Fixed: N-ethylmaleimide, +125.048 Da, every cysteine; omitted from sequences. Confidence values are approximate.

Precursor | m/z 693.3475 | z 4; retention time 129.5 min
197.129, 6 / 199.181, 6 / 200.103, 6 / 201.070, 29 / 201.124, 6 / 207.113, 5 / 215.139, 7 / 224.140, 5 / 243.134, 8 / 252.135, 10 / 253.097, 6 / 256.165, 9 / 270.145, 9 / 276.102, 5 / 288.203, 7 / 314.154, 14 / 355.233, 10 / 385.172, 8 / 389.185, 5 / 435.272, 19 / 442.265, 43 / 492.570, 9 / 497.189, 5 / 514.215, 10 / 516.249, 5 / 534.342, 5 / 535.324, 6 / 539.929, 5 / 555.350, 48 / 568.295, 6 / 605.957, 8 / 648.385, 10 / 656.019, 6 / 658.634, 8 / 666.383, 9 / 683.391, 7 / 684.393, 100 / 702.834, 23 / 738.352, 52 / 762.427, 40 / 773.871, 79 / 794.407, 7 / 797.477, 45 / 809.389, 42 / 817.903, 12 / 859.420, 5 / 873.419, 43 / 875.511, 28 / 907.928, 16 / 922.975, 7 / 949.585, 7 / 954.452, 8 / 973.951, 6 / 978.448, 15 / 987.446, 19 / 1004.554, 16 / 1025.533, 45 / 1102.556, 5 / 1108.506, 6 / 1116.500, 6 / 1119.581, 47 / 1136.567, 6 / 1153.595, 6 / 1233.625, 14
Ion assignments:
* 684.393 = y6
* 773.871 = b14^2+
* 738.352 = b13^2+
* 555.350 = y5
* 797.477 = y7
* 1025.533 = y8
* 442.265 = y4
* 873.419 = b16^2+
* 809.389 = b15^2+
* 702.834 = b12^2+
* 987.446 = b17^2+
* 978.448 = b8
* 355.233 = y3
* 666.383 = y6-H2O
* 256.165 = y2
* 492.570 = b13^3+
* 243.134 = int LE
* 658.634 = b17^3+
* 215.139 = int LE-CO
* 200.103 = int AQ
* 201.124 = int LS
* 568.295 = y9-H2O^2+
* 1136.567 = y9-NH3
* 1153.595 = y9
* 1108.506 = b19^2+
* 276.102 = b2
* 389.185 = b3
* 539.929 = b15^3+
* 516.249 = b14^3+
Top candidate: M(ox)QLSEHVHPSLEAAAQCIELSVAR(+10)
Conf.: 0.99
Modified residues: oxidation on M1 and a heavy SILAC label on R24
Monoisotopic mass: 2769.3454 Da
Precursor error: +5.6 ppm
Explained intensity: 62%
Protein match: Complex I assembly factor Egm, mitochondrial (Egm, Q5U117)
Species: Drosophila melanogaster
Precursor neutral mass: 2769.361 Da
Order not fixed by the main ion series: M1-Q2, S4-H8, P9-E12, A23-R24

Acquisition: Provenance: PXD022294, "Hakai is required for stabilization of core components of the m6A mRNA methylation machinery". The material is from Drosophila melanogaster. Recorded for this sample: strain: S2R+; material: cells; silac mix: Hakai knockdown (heavy) vs lacZ control knockdown (light), forward. Enzymatic digestion was performed using trypsin. Peptides were fragmented with HCD and the spectra were recorded on Q Exactive Plus.